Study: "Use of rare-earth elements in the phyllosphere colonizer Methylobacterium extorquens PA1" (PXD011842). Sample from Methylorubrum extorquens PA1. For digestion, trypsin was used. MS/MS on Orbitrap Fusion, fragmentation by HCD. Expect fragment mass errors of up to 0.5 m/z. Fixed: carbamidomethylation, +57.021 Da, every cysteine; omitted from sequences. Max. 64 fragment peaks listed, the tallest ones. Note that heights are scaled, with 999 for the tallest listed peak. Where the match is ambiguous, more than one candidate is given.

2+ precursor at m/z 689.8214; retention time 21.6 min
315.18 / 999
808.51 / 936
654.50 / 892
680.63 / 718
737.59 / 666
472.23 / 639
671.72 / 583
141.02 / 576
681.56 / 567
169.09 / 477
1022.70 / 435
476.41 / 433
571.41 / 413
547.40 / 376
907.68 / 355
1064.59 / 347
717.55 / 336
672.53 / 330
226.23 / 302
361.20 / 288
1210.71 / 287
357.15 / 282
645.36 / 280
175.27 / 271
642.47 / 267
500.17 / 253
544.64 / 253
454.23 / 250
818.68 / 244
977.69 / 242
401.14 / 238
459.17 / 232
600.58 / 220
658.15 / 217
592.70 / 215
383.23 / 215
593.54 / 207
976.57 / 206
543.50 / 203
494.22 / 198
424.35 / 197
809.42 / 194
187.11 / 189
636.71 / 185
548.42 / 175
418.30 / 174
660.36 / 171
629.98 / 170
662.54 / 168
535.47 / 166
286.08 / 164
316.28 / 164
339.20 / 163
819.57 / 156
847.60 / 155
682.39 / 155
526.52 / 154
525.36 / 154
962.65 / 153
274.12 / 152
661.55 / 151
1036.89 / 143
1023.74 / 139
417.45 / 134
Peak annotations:
315.18 y3
808.51 y9
654.50 y14(2+)
680.63 y7
737.59 y8
472.23 b5
141.02 a2
169.09 b2
1022.70 y11
571.41 b6
907.68 y10
1064.59 b12
1210.71 y13
357.15 b4
642.47 b7
454.23 b5-H2O
543.50 a6
809.42 y9 isotope
339.20 b4-H2O
1023.74 y11 isotope
Likeliest peptide: APSTDVAGNGGHPQA (confidence 99%)
Modified residues: none
Calculated mass: 1377.6273 Da
Mass error: +0.7 ppm
Backbone bonds with an ion: 8 of 14
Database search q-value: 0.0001
Protein match: Lipoprotein signal peptidase (lspA, A9W565)
Position in protein: 157-171
Taxon: Methylorubrum extorquens
Observed mass: 1377.628 Da
Residues whose order the peaks leave open: S3-T4, N9-H12, P13-A15